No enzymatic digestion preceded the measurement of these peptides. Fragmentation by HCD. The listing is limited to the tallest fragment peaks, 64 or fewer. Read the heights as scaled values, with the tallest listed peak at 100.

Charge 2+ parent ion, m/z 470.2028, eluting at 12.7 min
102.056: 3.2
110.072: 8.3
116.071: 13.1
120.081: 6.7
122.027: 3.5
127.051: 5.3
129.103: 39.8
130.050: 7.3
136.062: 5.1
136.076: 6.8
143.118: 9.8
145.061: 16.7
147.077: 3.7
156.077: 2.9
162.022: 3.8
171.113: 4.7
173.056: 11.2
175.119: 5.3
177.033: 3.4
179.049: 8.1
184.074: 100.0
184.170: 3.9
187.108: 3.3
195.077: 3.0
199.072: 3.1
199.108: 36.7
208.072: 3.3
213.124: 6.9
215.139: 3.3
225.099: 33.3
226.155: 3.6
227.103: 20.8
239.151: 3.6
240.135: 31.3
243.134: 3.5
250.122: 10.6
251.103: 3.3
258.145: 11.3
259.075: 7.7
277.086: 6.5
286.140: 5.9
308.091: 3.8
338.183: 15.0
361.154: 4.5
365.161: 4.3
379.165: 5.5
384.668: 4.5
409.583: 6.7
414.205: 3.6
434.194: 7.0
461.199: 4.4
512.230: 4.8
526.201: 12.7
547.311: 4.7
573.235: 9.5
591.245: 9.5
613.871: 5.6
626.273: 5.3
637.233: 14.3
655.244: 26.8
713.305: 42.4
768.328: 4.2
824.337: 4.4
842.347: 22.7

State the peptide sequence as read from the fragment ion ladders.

Charge 2+ and m/z 470.2028 put the neutral mass of the precursor at 938.391 Da.

y ladder, starting at 19.018 for water plus a proton, read from the C-terminus:
y1 175.119: +156.101 = R
y3 365.161: +190.042 = a gap consistent with C + S
y4 512.230: +147.069 = F
y5 626.273: +114.043 = N
y6 713.305: +87.032 = S
y7 842.347: +129.042 = E
Between the last y ion and the whole peptide (MH+): 97.05 = P

Together the steps give PESNF<gap 190.042>R, with each open stretch written as its mass.

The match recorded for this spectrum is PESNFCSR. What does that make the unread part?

190.042 = CS (calculated 190.041)
Calculated mass 938.392 Da; observed 938.391 Da.

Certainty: firm
Peak labels: 102.056 = imm. E | 120.081 = imm. F | 175.119 = y1 | 199.108 = a2 | 227.103 = b2 | 286.140 = a3 | 365.161 = y3 | 461.199 = precursor-H2O++ | 512.230 = y4 | 626.273 = y5 | 713.305 = y6 | 824.337 = y7-H2O | 842.347 = y7